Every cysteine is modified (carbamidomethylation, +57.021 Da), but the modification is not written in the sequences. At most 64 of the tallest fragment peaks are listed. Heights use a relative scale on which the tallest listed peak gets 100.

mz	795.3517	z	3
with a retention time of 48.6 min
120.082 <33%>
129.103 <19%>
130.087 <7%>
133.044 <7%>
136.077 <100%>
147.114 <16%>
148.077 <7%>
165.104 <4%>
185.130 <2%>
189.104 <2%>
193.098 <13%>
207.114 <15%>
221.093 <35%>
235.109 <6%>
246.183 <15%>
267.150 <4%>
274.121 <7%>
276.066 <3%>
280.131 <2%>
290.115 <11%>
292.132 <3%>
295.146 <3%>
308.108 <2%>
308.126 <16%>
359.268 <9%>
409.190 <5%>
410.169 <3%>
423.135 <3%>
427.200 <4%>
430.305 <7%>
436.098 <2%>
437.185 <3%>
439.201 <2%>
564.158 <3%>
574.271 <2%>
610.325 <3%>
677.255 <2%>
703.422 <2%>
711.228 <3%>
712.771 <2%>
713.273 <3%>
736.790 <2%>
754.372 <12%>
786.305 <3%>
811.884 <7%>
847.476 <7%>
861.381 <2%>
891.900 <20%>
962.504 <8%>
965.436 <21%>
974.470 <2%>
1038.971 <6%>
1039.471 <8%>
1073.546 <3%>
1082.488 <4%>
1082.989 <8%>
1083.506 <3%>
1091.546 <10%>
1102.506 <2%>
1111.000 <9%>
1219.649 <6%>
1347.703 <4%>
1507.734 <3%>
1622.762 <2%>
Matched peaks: imm(Y) = 136.08, b2 = 221.09, imm(F) = 120.08, y17^2+ = 965.44, y16^2+ = 891.90, y1-H2O = 129.10, b3 = 308.13, y1 = 147.11, y2 = 246.18, internal-SF-CO = 207.11, a2 = 193.10, y14^2+ = 754.37, b3-H2O = 290.12, y10 = 1091.55, y20^2+ = 1111.00, y3 = 359.27, y18^2+ 13C = 1039.47, y9 = 962.50, y19^2+ 13C = 1082.99, y15^2+ = 811.88, imm(C(cam)) = 133.04, y1-NH3 = 130.09, internal-GSF-H2O = 274.12, y8 = 847.48, y4 = 430.31, y11 = 1219.65, y18^2+ = 1038.97, internal-SF = 235.11, internal-FF-CO = 267.15, y19^2+ = 1082.49, y13 = 1347.70, internal-FCD = 423.14, internal-CD = 276.07, y11^2+ = 610.33, b4-H2O = 437.19, y14 = 1507.73, internal-GSF = 292.13, y10-H2O = 1073.55, internal-FF = 295.15, internal-FC = 308.11, y6 = 703.42, internal-CDC = 436.10, a3 = 280.13, internal-GSFF = 439.20, y15 = 1622.76, internal-LA = 185.13
First choice: YGSFFCDCGAKEDGSCLALVK 99%
Elemental formula: C102H154N26O34S3
Precursor error: +2.1 ppm
Matched intensity: 90%
Residues the ladder does not order: G9-A10, G14-S15, C16-L17

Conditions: Digestion was done with trypsin. The mass spectrometer used was Orbitrap Exploris 480, with HCD as the fragmentation method.